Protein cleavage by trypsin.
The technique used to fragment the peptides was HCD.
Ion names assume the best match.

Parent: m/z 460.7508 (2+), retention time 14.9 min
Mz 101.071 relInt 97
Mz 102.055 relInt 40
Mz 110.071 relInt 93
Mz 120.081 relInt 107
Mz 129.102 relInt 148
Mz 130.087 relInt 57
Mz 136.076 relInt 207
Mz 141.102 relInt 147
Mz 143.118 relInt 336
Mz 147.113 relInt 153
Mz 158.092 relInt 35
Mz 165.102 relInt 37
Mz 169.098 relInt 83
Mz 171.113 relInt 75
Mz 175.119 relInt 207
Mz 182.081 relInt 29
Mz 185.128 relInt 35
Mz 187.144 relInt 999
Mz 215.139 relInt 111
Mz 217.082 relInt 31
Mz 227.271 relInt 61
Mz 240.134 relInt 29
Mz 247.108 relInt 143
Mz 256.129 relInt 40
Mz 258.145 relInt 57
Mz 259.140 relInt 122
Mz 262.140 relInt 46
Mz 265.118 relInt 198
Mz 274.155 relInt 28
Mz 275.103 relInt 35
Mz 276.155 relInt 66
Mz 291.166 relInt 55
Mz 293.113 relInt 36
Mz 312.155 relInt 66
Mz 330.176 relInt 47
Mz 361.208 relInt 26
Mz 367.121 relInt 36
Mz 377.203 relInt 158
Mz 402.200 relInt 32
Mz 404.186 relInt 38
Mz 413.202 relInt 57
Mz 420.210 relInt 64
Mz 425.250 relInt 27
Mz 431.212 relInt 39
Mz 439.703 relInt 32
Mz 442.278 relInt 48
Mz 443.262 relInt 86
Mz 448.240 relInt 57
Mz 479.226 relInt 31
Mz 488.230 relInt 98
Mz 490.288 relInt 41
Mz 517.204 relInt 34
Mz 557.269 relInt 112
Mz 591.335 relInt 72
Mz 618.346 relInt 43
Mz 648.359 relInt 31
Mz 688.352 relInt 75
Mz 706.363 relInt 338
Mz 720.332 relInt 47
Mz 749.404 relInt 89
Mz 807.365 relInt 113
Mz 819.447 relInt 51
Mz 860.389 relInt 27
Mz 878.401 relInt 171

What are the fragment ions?
mz,ion
147.113,y(1)+
276.155,y(2)+
377.203,y(3)+
490.288,y(4)+
591.335,y(5)+
706.363,y(6)+
819.447,y(7)+
215.139,b(2)+
431.212,b(4)+
129.102,y(1)-H2O+
130.087,y(1)-NH3+
258.145,y(2)-H2O+
688.352,y(6)-H2O+
312.155,b(3)-H2O+
413.202,b(4)-H2O+
187.144,a(2)+
102.055,immonium E

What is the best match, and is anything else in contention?
* TLDTLTEK (almost certain)

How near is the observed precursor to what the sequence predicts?
The theoretical value, m/z 460.7504, yields a relative error of +0.9 ppm.

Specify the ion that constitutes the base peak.
m/z 187.144 = a(2)+; the first 2 residues (TL), charge 1+, minus CO.

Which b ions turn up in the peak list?
b2 and b4.